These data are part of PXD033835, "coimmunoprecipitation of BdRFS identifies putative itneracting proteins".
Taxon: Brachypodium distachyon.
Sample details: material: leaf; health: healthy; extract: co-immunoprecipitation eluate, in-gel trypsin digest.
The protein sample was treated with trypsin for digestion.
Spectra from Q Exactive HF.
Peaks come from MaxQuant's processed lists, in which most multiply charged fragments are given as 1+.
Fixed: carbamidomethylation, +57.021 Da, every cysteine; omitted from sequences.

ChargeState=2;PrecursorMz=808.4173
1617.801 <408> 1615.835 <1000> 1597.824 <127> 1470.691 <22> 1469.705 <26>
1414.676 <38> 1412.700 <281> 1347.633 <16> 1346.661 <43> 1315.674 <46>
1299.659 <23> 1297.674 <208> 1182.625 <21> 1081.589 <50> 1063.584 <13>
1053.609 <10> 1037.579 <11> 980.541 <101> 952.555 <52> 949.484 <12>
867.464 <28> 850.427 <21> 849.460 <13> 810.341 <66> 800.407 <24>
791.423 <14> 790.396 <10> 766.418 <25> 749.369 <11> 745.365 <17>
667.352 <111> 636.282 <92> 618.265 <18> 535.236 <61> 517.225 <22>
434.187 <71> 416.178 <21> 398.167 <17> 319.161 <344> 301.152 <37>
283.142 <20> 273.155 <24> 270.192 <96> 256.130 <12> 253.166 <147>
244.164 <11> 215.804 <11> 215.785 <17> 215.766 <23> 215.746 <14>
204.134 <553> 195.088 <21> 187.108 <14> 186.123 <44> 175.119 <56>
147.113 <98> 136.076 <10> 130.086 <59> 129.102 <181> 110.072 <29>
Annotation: 147.113: y1, 204.134: y2, 319.161: y3, 434.187: y4, 535.236: y5, 636.282: y6, 749.369: y7, 850.427: y8, 949.484: y9, 1346.661: y13, 270.192: b2, 667.352: b6, 766.418: b7, 867.464: b8, 980.541: b9, 1081.589: b10, 1297.674: b12, 1412.700: b13, 1469.705: b14, 129.102: y1-H2O, 130.086: y1-NH3, 186.123: y2-H2O, 187.108: y2-NH3, 301.152: y3-H2O, 416.178: y4-H2O, 517.225: y5-H2O, 618.265: y6-H2O, 253.166: b2-NH3, 849.460: b8-H2O, 1063.584: b10-H2O, 952.555: a9, 1053.609: a10, 1615.835: prec, 283.142: int. PGQ, 398.167: int. PGQD
Suggested sequence: IRPGQDVTITTDN(deam)GK
ID confidence: 99%
PTMs: deamidation on N13
Elemental formula: C67H114N20O26
Error: -0.8 ppm
Explained intensity: 78%
Bond coverage: 10 of 14
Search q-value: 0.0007
Protein match: Aconitate hydratase (LOC100838918, A0A0Q3F6L1)
Position in protein: 938-952
Organism: Brachypodium distachyon
Neutral mass: 1614.820 Da